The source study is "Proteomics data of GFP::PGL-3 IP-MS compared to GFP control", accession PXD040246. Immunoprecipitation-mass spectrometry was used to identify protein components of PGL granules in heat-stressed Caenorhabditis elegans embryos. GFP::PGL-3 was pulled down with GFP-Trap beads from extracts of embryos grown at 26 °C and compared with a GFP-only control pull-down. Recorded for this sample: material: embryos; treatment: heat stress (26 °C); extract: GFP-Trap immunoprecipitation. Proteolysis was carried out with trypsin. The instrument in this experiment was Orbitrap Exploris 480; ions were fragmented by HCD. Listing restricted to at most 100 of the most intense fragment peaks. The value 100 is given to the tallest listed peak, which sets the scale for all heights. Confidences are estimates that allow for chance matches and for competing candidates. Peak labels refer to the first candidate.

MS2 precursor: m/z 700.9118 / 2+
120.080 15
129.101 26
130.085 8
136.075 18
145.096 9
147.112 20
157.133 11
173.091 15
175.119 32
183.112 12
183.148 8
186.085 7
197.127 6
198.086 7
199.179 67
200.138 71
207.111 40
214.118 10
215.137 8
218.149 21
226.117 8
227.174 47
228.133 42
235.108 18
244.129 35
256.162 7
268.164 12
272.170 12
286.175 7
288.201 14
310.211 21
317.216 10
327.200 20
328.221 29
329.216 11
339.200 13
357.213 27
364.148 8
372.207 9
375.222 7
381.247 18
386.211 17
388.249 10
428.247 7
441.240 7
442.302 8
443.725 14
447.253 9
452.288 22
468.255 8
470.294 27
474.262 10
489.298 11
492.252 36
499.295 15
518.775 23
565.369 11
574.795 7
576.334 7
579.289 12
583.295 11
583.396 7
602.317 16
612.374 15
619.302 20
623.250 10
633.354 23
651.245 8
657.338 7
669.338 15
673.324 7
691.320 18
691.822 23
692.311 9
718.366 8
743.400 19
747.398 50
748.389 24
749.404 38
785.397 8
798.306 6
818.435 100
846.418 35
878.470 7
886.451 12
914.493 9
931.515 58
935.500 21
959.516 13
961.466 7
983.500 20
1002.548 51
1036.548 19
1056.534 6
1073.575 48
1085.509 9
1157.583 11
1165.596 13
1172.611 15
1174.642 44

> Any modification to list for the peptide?
Modifications to report: none.

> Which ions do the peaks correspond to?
{"147.112": "y1", "218.149": "y2", "317.216": "y3", "388.249": "y4", "489.298": "y5", "576.334": "y6", "633.354": "y7", "747.398": "y8", "818.435": "y9", "931.515": "y10", "1002.548": "y11", "1073.575": "y12", "1174.642": "y13", "227.174": "b2", "328.221": "b3", "470.294": "b5", "129.101": "y1-H2O", "130.085": "y1-NH3", "200.138": "y2-H2O", "914.493": "y10-NH3", "310.211": "b3-H2O", "381.247": "b4-H2O", "452.288": "b5-H2O", "565.369": "b6-H2O", "199.179": "a2", "442.302": "a5", "226.117": "int(TAA-H2O)", "244.129": "int(TAA)", "256.162": "int(AAL)", "268.164": "int(LTA-H2O)", "286.175": "int(LTA)", "327.200": "int(AALA)", "357.213": "int(LTAA)"}

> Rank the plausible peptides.
1) LLTAALANGSTAVAK: 0.99

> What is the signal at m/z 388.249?
m/z 388.249, ion y4, the last 4 residues (AVAK), charge 1+.

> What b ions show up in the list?
b2, b3 and b5.

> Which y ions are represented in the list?
y1, y2, y3, y4, y5, y6, y7, y8, y9, y10, y11, y12 and y13.